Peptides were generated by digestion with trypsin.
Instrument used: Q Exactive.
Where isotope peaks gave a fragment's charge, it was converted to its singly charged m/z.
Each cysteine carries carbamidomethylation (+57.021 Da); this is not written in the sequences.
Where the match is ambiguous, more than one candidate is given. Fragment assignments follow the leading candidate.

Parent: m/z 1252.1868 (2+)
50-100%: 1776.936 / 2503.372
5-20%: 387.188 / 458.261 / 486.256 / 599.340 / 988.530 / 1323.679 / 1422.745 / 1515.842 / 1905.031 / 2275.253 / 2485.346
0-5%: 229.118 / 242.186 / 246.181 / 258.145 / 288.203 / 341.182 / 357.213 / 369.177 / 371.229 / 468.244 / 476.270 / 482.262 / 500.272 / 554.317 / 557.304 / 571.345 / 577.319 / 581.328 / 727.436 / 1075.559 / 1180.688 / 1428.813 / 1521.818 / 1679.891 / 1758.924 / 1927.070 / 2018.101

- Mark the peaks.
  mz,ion
246.18,y2 +VK
476.27,y4 +TE
577.32,y5 +T
988.53,y9
1075.56,y10 +S
1323.68,y12 +TF
1422.75,y13 +V
1521.82,y14 +V
1679.89,y16 +GT
1776.94,y17 +P
1905.03,y18 +K
2018.10,y19 +L
2275.25,y22 +TGV
229.12,b2 +VE
387.19,b4 +TG
486.26,b5 +V
599.34,b6 +L
727.44,b7 +K
1180.69,b12
1428.81,b14 +TF
1515.84,b15 +S
1927.07,b19
357.21,y3-18
458.26,y4-18
1758.92,y17-18
369.18,b4-18
468.24,b5-18
581.33,b6-18
571.35,a6
2503.37,parent
242.19,internal LK
258.15,internal TGV
371.23,internal TGVL

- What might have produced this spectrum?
  1. VETGVLKPGTVVTFSPSNITTEVK - 0.99

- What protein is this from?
  Elongation factor 1-alpha (NEMVEDRAFT_v1g247215, A7SSW8), residues 273 to 296 (other genes whose proteins hold it: 1).